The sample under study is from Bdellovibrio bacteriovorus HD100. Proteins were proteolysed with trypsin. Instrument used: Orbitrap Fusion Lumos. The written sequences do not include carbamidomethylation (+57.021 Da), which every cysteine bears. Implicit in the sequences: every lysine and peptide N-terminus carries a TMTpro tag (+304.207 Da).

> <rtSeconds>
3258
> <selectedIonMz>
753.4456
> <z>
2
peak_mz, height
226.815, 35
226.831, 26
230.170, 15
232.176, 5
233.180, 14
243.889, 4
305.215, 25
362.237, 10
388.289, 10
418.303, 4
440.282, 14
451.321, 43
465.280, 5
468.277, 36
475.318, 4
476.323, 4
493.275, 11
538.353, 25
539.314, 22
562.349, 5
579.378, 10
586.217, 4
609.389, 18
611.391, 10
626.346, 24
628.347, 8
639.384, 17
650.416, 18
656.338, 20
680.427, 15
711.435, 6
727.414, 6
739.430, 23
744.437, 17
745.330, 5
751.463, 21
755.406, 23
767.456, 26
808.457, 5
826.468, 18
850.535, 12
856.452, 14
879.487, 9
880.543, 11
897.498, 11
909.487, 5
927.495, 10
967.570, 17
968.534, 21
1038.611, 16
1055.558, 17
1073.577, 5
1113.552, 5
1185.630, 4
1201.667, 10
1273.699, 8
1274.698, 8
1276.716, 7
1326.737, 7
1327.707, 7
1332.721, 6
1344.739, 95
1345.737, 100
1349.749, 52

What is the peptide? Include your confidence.
YASLSAASK (prob. 99%)

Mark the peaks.
whole tag (305.215); a(1) (440.282); y(1) (451.321); b(1) (468.277); y(2) (538.353); b(2) (539.314); y(3) (609.389); b(3) (626.346); y(4) (680.427); a(4) (711.435); b(4) (739.430); precursor-H2O(2+) (744.437); y(5) (767.456); b(5)-H2O (808.457); b(5) (826.468); b(6)-H2O (879.487); y(6) (880.543); b(6) (897.498); y(7) (967.570); b(7) (968.534); y(8) (1038.611); b(8) (1055.558)
Likely interfering peptide: GMYVTAQK/2 at m/z 753.43, with b(2) (493.275); y(2) (579.378); y(3) (650.416); b(3) (656.338); y(4) (751.463); b(4) (755.406); y(5) (850.535); b(5) (856.452); b(6) (927.495)